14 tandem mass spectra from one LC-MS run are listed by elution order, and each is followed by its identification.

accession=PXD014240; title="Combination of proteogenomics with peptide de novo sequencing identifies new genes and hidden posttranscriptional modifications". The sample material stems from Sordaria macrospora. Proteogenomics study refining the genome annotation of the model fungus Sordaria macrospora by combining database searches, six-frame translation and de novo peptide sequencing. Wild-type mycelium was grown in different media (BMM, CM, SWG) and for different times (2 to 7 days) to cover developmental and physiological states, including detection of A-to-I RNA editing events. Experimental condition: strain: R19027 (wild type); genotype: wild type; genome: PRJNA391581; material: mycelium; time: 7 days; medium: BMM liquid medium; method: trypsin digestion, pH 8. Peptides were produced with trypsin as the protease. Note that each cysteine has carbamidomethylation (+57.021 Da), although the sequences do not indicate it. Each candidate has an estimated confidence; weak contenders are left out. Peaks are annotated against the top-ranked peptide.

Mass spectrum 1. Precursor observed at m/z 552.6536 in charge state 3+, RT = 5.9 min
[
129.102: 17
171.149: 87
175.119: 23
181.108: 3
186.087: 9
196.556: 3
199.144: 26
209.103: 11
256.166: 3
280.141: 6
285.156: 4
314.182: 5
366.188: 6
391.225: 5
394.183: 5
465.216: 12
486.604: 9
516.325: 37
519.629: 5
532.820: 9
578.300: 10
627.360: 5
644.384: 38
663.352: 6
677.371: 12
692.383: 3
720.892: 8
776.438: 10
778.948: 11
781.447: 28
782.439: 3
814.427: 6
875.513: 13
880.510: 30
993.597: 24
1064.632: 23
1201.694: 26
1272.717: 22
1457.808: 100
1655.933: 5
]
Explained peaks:
y1 +R 175.119
y5 516.325
y6 +Q 644.384
y7 +H 781.447
y7^2+ 391.225
y8 +V 880.510
y9 +I 993.597
y10 +A 1064.632
y10^2+ 532.820
y11 +H 1201.694
y12 +A 1272.717
y14 +GQ 1457.808
y14^3+ 486.604
y15^2+ +V 778.948
y15^3+ 519.629
b2 +VV 199.144
b3 +G 256.166
b7 663.352
b8 +I 776.438
b9 +V 875.513
b14^2+ 677.371
y6-17 627.360
y6-17^2+ 314.182
y13-17^2+ 692.383
y14-17^2+ 720.892
a2 171.149
int. AH-28 181.108
int. GQ 186.087
int. AH 209.103
int. AHA 280.141
int. VGQ 285.156
int. GQAH 394.183
Possible sequences:
- VVGQAHAIVHQGGVKR [firm]
Error: +0.6 ppm

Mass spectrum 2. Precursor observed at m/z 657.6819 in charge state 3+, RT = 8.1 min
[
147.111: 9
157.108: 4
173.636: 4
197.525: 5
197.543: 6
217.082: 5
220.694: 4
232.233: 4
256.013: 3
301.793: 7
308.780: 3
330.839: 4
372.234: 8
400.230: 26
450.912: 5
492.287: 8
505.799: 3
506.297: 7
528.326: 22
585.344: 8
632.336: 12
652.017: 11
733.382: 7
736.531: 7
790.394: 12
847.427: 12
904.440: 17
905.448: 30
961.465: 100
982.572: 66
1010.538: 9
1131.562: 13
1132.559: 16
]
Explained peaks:
y1 +K 147.111
y7 632.336
y8 +T 733.382
y9 +G 790.394
y10 +G 847.427
y11 +G 904.440
y12 +G 961.465
y14 +GL 1131.562
b4 400.230
b5 +K 528.326
b6 +G 585.344
b11^2+ 505.799
a4 372.234
precursor-17^3+ 652.017
y14 M+1 1132.559
Possible sequences:
- RSGVKGPSAGLGGGGTGGGTNVK [firm]
Error: -2.8 ppm

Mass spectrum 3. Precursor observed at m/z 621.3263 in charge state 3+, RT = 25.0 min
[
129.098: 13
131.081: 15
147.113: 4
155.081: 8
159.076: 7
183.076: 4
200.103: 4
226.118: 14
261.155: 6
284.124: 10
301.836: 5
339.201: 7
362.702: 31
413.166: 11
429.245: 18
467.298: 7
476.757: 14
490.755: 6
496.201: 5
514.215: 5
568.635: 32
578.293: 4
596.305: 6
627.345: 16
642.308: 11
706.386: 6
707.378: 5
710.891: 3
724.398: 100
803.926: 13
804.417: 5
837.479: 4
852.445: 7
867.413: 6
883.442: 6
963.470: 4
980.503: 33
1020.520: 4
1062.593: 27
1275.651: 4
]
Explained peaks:
y1 +K 147.113
y2 +N 261.155
y2^2+ 131.081
y4 +PA 429.245
y6 +PT 627.345
y7 +P 724.398
y7^2+ 362.702
y8 +I 837.479
y10 +PQ 1062.593
y13^2+ +ETK 710.891
y15^2+ +GE 803.926
y16^2+ +P 852.445
y16^3+ 568.635
b2 +SA 159.076
y7-18 706.386
y7-17 707.378
int. PG 155.081
int. PQ 226.118
int. PGE 284.124
int. PQI 339.201
int. PGEE 413.166
int. KPQI 467.298
int. PGEET 514.215
int. PPTPAN 578.293
int. PGEETK 642.308
Possible sequences:
- SAPGEETKPQIPPTPANK [firm]
Error: -0.6 ppm

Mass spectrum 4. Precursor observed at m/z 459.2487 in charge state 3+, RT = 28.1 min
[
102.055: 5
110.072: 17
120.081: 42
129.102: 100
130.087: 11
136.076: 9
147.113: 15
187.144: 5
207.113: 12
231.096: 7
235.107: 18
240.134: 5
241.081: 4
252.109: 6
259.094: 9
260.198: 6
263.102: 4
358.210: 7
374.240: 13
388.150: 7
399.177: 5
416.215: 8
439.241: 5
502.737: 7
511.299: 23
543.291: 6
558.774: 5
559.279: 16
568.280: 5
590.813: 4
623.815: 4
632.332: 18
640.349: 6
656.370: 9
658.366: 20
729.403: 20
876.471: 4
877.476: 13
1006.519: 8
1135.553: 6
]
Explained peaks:
y1 +K 147.113
y2 +L 260.198
y3 +N 374.240
y4 +H 511.299
y5 +F 658.366
y6 +A 729.403
y7 +F 876.471
b9^2+ 558.774
y1-18 129.102
y1-17 130.087
int. FHN 399.177
imm(E) 102.055
imm(H) 110.072
imm(F) 120.081
Possible sequences:
- IKEEFAFHNLK [firm]
Error: -3.9 ppm

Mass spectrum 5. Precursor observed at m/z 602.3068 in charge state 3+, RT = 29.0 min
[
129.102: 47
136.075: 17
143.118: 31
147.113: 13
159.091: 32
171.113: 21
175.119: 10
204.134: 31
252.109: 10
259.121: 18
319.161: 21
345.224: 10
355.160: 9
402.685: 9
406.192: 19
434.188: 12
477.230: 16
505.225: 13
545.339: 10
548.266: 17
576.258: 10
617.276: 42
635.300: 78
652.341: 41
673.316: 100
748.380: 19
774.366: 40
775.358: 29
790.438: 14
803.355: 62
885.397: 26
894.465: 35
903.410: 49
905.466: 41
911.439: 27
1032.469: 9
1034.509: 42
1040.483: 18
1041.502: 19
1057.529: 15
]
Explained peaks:
y1 +K 147.113
y2 +G 204.134
y3 +D 319.161
y4 +S 406.192
y5 +A 477.230
y6 +A 548.266
y7 +S 635.300
y8 +I 748.380
y9 +Y 911.439
y10 +E 1040.483
b6 652.341
b8 +LE 894.465
b9 +Y 1057.529
y1-18 129.102
imm(Y) 136.075
Possible sequences:
- KAIDSHLEYISAASDGK [firm]
Error: -1.0 ppm
Probably mixed in: NHGPPGGWVETPAADGDK (3+, m/z 602.28): b2 252.109, y4 434.188, y5 505.225, y6 576.258, b7 617.276, y7 673.316, y8 774.366, b8 803.355, y9 903.410

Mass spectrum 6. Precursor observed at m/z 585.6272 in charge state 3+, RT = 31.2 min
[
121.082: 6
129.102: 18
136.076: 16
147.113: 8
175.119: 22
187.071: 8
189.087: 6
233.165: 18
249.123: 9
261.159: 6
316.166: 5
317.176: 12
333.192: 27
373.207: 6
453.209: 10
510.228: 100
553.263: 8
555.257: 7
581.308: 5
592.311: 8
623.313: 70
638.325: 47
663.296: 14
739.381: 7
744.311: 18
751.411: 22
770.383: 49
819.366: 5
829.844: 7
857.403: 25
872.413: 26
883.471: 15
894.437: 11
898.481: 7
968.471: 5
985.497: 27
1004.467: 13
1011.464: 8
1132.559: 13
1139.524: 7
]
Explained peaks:
y1 +K 147.113
y4 +YDR 581.308
y5 +G 638.325
y6 +I 751.411
y7 +F 898.481
b7 744.311
b8 +L 857.403
b9 +F 1004.467
y1-18 129.102
imm(Y) 136.076
Possible sequences:
- KADNEGELFIGYDRK [good]
Error: -2.1 ppm

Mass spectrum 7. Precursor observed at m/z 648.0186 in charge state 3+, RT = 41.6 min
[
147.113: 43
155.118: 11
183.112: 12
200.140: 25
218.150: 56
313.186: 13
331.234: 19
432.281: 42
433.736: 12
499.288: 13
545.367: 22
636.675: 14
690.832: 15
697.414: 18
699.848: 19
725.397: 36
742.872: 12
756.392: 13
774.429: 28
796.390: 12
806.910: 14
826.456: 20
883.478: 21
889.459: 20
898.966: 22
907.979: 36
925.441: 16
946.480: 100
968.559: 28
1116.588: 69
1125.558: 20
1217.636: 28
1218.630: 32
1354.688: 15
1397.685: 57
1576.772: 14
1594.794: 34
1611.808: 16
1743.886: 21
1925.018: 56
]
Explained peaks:
y1 +K 147.113
y2 +A 218.150
y3 +L 331.234
y4 +T 432.281
y5 +I 545.367
y7 +ND 774.429
y8 +D 889.459
y9 +G 946.480
y11 +GL 1116.588
y12 +T 1217.636
y13 +H 1354.688
b2 +KA 200.140
b7 826.456
b8 +G 883.478
b13 1397.685
b15 +IT 1611.808
y14-17^2+ 742.872
y17-17^2+ 898.966
b2-17 183.112
b13-17^2+ 690.832
b15-17 1594.794
int. AIQ 313.186
y12 M+1 1218.630
Possible sequences:
- KAIQFHTGLGDNDITLAK [firm]
Error: +1.0 ppm

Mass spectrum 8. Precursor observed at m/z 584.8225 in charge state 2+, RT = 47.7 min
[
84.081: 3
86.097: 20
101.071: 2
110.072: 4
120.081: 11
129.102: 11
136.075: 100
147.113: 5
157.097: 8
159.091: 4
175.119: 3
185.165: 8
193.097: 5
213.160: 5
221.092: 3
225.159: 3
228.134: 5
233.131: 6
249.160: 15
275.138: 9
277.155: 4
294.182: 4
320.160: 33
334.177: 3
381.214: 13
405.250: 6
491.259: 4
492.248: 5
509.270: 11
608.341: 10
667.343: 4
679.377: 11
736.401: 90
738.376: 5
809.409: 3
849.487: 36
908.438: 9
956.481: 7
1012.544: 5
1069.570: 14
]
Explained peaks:
y1 +K 147.113
y2 +F 294.182
y3 +S 381.214
y4 +Q 509.270
y5 +V 608.341
y6 +A 679.377
y7 +G 736.401
y8 +L 849.487
y9 +Y 1012.544
y10 +G 1069.570
b2 +VG 157.097
b3 +Y 320.160
y2-17 277.155
y4-18 491.259
y4-17 492.248
a2 129.102
int. GY-28 193.097
int. GY 221.092
int. VQ 228.134
int. GYL 334.177
imm(K-17) 84.081
imm(L/I) 86.097
imm(Q) 101.071
imm(F) 120.081
imm(Y) 136.075
Possible sequences:
- VGYLGAVQSFK [firm]
Error: +1.4 ppm

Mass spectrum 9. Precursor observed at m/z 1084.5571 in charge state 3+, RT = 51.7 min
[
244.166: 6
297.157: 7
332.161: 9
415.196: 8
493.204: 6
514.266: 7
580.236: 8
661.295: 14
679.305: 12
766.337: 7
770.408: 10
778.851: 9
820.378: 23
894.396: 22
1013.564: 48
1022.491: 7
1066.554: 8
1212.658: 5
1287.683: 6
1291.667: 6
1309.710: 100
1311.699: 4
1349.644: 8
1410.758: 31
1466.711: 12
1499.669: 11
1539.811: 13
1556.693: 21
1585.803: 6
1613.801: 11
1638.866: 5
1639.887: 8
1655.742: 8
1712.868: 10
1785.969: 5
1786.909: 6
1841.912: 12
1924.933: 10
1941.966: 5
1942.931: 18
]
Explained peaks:
y2 +PK 244.166
y9 1013.564
y11 +AQ 1212.658
y12 +P 1309.710
y13 +T 1410.758
y14 +E 1539.811
y14^2+ 770.408
y15 +V 1638.866
b4 493.204
b5 +S 580.236
b6 +V 679.305
b7 +S 766.337
b9 +GA 894.396
b10 +K 1022.491
b15 1613.801
b16 +V 1712.868
b17 +E 1841.912
b6-18 661.295
b18-18 1924.933
a15 1585.803
int. PAQ 297.157
int. PAY 332.161
Possible sequences:
- (ac)-SEPHSVSGAKPAYIFVETPAQPLSNTEKPK [good]
Error: -0.5 ppm

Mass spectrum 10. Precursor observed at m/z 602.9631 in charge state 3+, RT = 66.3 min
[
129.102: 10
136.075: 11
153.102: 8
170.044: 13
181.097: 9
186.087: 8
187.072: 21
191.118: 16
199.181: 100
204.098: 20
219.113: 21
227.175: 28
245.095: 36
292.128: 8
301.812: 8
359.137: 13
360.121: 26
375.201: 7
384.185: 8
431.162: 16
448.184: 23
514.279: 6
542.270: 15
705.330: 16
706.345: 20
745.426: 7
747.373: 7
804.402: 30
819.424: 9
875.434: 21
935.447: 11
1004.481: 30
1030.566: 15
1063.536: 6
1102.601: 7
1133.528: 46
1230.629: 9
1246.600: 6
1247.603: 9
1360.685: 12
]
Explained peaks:
y2 +NA 204.098
y4 +PM(ox) 448.184
b2 +LL 227.175
b9 1030.566
b11 +AE 1230.629
y2-18 186.087
y2-17 187.072
y4-64 384.185
y4-17 431.162
a2 199.181
int. GAY 292.128
int. PM(ox)N 359.137
imm(Y) 136.075
Possible sequences:
- LLGAYLHYVAEEPM(ox)NA [good]
Error: +0.9 ppm

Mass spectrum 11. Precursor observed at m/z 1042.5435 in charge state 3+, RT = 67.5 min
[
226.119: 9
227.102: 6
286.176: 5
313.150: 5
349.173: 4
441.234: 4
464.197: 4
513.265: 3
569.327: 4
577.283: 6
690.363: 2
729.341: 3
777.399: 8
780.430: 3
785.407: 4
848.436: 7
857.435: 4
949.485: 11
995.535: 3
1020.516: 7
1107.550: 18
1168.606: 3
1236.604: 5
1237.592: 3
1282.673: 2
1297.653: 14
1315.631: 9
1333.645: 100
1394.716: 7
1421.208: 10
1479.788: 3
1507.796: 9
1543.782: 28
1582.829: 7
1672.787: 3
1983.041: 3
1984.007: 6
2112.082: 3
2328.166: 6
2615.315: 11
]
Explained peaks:
y3 +SDK 349.173
y4 +D 464.197
y5 +L 577.283
y6 +I 690.363
y7 +S 777.399
y8 +A 848.436
y9 +T 949.485
y10 +A 1020.516
y11 +S 1107.550
y12 +E 1236.604
y13 +P 1333.645
y15 +PL 1543.782
y19 1984.007
y20 +K 2112.082
y22 +SE 2328.166
y25 +STV 2615.315
b3 +ALT 286.176
b15 1582.829
y13-18 1315.631
b8-18 780.430
int. PQ 226.119
int. EP 227.102
int. PQS 313.150
int. PTLE 441.234
int. PQSTV 513.265
Possible sequences:
- ALTPQSTVSEKPTLEPLPESATASILDSDK [firm]
Error: +1.9 ppm

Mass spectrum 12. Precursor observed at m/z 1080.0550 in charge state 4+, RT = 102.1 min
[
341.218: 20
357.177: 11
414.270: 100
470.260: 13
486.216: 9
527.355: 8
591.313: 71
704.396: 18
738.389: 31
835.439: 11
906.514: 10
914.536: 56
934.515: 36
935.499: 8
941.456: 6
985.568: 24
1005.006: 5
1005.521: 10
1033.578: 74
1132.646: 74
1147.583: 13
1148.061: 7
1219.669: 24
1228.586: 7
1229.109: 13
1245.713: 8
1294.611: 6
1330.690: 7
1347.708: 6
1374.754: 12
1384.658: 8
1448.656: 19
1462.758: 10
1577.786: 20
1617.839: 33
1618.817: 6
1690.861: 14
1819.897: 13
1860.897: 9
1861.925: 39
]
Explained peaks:
y4 414.270
y5 +I 527.355
y17 1861.925
y18^2+ +F 1005.006
b7 738.389
b8 +P 835.439
b9 +V 934.515
b10 +V 1033.578
b11 +V 1132.646
b15 1617.839
a9 906.514
int. LEN 357.177
int. LENE 486.216
Possible sequences:
- AAIRDPNPVVVLENELMYGQVFPM(ox)SEAAQKDDFVIPIGK [good]
Error: +1.1 ppm
Probably mixed in: NLIELDDQSFAPILPAFEK (2+, m/z 1080.57): b3 341.218, b4 470.260, y5 591.313, y6 704.396, y8 914.536, b8 941.456, y9 985.568, y11 1219.669, y13 1462.758, y14 1577.786, y15 1690.861, y16 1819.897

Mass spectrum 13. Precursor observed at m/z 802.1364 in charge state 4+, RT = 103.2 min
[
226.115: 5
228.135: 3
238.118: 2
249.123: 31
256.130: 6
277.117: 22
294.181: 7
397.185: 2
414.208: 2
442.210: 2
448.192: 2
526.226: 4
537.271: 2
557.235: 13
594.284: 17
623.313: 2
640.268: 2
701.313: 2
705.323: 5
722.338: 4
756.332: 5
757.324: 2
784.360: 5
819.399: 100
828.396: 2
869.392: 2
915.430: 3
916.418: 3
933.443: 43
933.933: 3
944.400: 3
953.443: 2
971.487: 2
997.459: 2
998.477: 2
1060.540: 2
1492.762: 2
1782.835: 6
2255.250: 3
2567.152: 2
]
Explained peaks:
y2 +FK 294.181
y4 +NE 537.271
y5 +G 594.284
y6 +Q 722.338
y7 +P 819.399
y8 +N 933.443
b2 +FE 277.117
y6-17 705.323
y8-18 915.430
y8-17 916.418
y17-18^2+ 971.487
a2 249.123
int. LN 228.135
int. PAS-18 238.118
int. PAS 256.130
int. NPQG 397.185
int. PASW 442.210
int. PQGNE 526.226
int. PASWD 557.235
Possible sequences:
- FEPASWDQALTEIAHAYQTLNPQGNEFK [good]
Error: +0.4 ppm

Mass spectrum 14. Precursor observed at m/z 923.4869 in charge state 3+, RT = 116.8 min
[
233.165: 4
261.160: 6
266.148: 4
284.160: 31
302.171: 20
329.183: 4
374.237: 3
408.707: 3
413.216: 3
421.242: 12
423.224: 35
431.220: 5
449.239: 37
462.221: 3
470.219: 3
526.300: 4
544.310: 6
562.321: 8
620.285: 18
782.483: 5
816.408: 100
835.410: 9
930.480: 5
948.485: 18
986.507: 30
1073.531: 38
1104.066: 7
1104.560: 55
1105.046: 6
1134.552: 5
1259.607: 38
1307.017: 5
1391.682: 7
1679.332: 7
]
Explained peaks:
y4 462.221
y6 +SA 620.285
y8 +PV 816.408
y8^2+ 408.707
y10 +GL 986.507
y11 +S 1073.531
y12 +W 1259.607
y21^2+ 1104.066
b3 +STL 302.171
b4 +F 449.239
b5 +I 562.321
y3-18 329.183
y16-18^2+ 835.410
b3-18 284.160
b4-18 431.220
b5-18 544.310
a4 421.242
int. LF-28 233.165
int. LF 261.160
int. PPID 423.224
Possible sequences:
- STLFIPPIDPESVIWSGLPVSADEAK [good]
Error: +2.5 ppm